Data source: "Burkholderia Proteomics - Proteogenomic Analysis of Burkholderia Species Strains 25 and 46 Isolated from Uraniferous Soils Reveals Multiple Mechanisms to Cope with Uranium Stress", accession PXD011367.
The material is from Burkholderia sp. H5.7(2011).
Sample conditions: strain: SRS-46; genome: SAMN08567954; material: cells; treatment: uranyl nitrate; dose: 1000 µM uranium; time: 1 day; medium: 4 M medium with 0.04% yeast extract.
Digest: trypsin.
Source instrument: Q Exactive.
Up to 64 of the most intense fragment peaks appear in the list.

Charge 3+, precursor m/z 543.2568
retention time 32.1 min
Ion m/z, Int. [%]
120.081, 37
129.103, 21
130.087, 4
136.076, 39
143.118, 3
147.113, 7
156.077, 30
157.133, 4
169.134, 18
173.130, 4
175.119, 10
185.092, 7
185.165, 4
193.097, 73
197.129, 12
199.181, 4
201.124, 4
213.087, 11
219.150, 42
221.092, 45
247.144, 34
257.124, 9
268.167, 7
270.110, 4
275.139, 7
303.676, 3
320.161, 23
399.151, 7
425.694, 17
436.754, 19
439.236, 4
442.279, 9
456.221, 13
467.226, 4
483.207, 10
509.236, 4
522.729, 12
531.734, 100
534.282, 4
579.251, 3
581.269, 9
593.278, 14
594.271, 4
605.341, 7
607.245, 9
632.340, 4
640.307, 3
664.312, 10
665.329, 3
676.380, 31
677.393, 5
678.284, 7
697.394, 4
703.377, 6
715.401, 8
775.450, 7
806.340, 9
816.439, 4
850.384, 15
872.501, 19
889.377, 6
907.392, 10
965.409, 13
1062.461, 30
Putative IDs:
1. GYVFVPDGEAHAQTH (99%)
Modified residues: none
Monoisotopic mass: 1626.7427 Da
Intensity explained: 72%
Bond coverage: 12 of 14
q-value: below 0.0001
Measured neutral mass: 1626.749 Da
Matched peaks: 120.081 = imm. F; 136.076 = imm. Y; 156.077 = y1; 169.134 = internal VP-CO; 185.092 = internal PD-CO; 193.097 = y3^2; 197.129 = internal VP; 213.087 = internal PD; 219.150 = internal VF-CO; 221.092 = b2; 247.144 = internal VF; 257.124 = y2; 270.110 = internal PDG; 320.161 = b3; 399.151 = internal PDGE; 425.694 = y8^2; 439.236 = a4; 456.221 = y4; 467.226 = b4; 483.207 = y9^2; 522.729 = y10-H2O^2; 531.734 = y10^2; 581.269 = y11^2; 593.278 = y5; 607.245 = internal PDGEAH; 664.312 = y6; 850.384 = y8; 965.409 = y9; 1062.461 = y10